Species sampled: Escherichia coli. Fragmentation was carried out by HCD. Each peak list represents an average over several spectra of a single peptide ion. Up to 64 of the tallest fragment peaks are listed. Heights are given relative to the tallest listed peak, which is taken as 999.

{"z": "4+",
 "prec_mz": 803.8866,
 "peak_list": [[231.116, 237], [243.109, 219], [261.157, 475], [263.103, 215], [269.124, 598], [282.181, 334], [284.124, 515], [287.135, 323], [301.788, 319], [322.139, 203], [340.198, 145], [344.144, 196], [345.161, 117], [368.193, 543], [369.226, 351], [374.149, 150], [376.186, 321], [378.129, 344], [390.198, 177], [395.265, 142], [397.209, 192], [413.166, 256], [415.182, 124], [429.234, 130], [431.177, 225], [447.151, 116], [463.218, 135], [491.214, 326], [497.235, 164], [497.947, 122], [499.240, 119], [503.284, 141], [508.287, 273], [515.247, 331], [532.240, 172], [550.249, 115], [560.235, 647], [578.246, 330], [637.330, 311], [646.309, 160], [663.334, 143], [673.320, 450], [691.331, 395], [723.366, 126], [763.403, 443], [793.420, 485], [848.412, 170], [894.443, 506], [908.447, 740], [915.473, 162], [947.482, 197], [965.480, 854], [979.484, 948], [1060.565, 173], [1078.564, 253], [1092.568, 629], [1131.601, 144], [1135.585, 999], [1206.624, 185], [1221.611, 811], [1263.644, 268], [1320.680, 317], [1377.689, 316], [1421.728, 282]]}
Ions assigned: 243.11 -> int NGA, 345.16 -> int MVN, 763.40 -> y7, 894.44 -> y8, 965.48 -> y9, 1078.56 -> y10, 1135.59 -> y11, 1206.62 -> y12, 1263.64 -> y13, 1377.69 -> y14
Top candidate: WELNYVALDGNIGC(+57.02)MVNGAGLAMGTMDIVK 0.90
Monoisotopic mass: 3211.5174 Da
Share of listed intensity explained: 20%
Cleavages seen: 8 of 29
Protein: Succinate--CoA ligase [ADP-forming] subunit beta (sucC, P0A836)
Location: 248-277
Organism: Escherichia coli
Residues the ladder does not order: W1-V16, G24-K30